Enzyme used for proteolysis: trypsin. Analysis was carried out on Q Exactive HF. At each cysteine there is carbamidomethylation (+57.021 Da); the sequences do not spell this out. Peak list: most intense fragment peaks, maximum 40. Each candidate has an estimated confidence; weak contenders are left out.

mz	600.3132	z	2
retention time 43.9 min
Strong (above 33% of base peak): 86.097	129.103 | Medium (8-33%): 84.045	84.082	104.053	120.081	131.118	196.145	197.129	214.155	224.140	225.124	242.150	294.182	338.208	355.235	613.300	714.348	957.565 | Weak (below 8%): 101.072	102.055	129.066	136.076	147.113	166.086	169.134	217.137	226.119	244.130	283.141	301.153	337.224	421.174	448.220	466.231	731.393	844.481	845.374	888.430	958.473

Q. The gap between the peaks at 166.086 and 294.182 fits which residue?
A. A difference of 128.096 is observed; it matches lysine (K), residue mass 128.095.

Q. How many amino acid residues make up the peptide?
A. 10 residues.

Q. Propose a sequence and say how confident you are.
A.
1) QLLMTFGDKF: very high, 99%

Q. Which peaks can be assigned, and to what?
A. 166.09 -> y1 | 294.18 -> y2 | 466.23 -> y4 | 613.30 -> y5 | 714.35 -> y6 | 958.47 -> y8 | 242.15 -> b2 | 355.24 -> b3 | 448.22 -> y4-H2O | 224.14 -> b2-H2O | 225.12 -> b2-NH3 | 337.22 -> b3-H2O | 338.21 -> b3-NH3 | 888.43 -> b8-H2O | 101.07 -> a1 | 214.16 -> a2 | 244.13 -> int DK | 301.15 -> int GDK | 421.17 -> int TFGD | 84.05 -> imm. Q-NH3 | 84.08 -> imm. K-NH3 | 86.10 -> imm. L/I | 104.05 -> imm. M | 120.08 -> imm. F

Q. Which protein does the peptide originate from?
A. Myosin regulatory light chain (A0A9E7YWL6, Locusta migratoria), residues 154 to 163.

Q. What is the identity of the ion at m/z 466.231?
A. At m/z 466.231 the ion is y4, which denotes the last 4 residues (GDKF), charge 1+.

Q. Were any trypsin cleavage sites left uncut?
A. Yes; the enzyme missed 1, after K9.

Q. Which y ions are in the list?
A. y1, y2, y4, y5, y6 and y8.